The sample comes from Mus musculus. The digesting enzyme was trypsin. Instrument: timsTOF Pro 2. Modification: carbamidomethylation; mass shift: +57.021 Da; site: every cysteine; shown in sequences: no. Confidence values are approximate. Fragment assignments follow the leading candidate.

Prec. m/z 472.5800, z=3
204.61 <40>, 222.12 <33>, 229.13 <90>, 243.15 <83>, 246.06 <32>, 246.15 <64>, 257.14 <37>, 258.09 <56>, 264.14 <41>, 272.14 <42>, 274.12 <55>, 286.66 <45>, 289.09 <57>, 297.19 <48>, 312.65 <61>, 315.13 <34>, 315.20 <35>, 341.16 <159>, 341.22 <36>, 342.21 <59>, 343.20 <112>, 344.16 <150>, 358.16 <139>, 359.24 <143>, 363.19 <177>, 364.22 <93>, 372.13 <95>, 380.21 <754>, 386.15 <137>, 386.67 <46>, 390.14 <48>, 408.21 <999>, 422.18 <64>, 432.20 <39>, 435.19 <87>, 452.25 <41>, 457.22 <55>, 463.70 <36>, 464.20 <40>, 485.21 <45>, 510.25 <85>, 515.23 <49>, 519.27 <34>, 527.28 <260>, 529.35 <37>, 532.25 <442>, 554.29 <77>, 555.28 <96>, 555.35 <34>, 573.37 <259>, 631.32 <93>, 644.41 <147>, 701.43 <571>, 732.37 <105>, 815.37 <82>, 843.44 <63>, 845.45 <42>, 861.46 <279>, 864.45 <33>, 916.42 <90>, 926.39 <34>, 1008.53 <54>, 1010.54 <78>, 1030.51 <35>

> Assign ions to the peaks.
246.15 is y2 +AR, 359.24 is y3 +I, 573.37 is y5 +TL, 644.41 is y6 +A, 701.43 is y7 +G, 861.46 is y8 +C, 1008.53 is y9 +F, 408.21 is b4, 204.61 is b4++, 555.28 is b5 +F, 358.16 is b6++ +C, 386.67 is b7++ +G, 422.18 is b8++ +A, 229.13 is y2-NH3, 341.22 is y3-H2O, 342.21 is y3-NH3, 843.44 is y8-H2O, 926.39 is b9-H2O, 463.70 is b9-H2O++, 464.20 is b9-NH3++, 243.15 is a3, 380.21 is a4, 527.28 is a5, 289.09 is internal CGA, 343.20 is internal GATL, 390.14 is internal CGAT

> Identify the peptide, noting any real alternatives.
RGGHFCGATLIAR (very high, 99%)

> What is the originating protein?
Neutrophil elastase (Elane, Q3UP87), residues 49 to 61 (not unique: other genes encoding it, 1).